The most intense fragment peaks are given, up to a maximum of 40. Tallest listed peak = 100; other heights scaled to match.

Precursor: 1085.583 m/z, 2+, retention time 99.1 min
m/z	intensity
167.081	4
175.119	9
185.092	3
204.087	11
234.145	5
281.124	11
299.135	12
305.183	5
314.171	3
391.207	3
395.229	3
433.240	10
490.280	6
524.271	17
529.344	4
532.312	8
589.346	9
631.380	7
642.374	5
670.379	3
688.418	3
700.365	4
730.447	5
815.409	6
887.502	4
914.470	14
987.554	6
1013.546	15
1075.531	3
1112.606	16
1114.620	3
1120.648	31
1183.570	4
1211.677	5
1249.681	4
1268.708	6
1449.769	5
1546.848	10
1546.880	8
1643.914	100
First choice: LDPSNPPSLEPGHVVVVGAASK - 90%
Modified residues: none; Bond coverage: 10 of 21; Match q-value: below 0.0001; Protein: Adducin related protein (G4V7X9); Stretches of unproven order: L1-N5, P7-L9, P11-V14, G18-A19, S21-K22
Assignments:
167.081	4	internal-PS-H2O
175.119	9	?
185.092	3	internal-PS
204.087	11	?
234.145	5	y2+
281.124	11	internal-PSN-H2O
299.135	12	internal-PSN
305.183	5	y3+
314.171	3	?
391.207	3	internal-PGHV
395.229	3	internal-PPSL
433.240	10	y5+
490.280	6	internal-PGHVV
524.271	17	internal-PPSLE
529.344	4	?
532.312	8	y6+
589.346	9	internal-PGHVVV
631.380	7	y7+
642.374	5	?
670.379	3	?
688.418	3	?
700.365	4	?
730.447	5	y8+
815.409	6	?
887.502	4	?
914.470	14	?
987.554	6	?
1013.546	15	?
1075.531	3	?
1112.606	16	?
1114.620	3	?
1120.648	31	y12+
1183.570	4	?
1211.677	5	?
1249.681	4	y13+
1268.708	6	?
1449.769	5	?
1546.848	10	y16+
1546.880	8	?
1643.914	100	y17+

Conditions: organism=Schistosoma mansoni. Recorded for this sample: material: male posterior third (back end); time: adult, 45 days after mouse infection; sex: male. Cleavage enzyme: trypsin.